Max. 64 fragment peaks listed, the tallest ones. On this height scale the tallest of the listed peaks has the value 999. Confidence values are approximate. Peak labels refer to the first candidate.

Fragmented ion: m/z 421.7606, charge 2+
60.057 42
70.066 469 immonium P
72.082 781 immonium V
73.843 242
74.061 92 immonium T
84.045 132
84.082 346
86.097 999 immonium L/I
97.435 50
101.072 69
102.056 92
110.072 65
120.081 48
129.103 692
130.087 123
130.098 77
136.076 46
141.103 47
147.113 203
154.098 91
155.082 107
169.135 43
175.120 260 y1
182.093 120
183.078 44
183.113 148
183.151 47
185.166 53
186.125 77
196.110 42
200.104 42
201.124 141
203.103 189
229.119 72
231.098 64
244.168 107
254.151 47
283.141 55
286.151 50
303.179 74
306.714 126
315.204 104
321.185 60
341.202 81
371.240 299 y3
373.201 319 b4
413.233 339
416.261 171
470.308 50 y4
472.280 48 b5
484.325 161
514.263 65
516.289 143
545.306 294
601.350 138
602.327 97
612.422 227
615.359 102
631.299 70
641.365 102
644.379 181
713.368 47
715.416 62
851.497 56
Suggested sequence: STALVVPR
Estimated probability: 0.35
Other possibilities: something unlisted - 0.65
Observed mass: 841.507 Da

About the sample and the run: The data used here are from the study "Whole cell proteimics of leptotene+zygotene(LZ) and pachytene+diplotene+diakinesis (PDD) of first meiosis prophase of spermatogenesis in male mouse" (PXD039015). Origin (species): Mus musculus. The protein sample was treated with trypsin for digestion. Instrument used: Q Exactive Plus. Fragmentation used: HCD.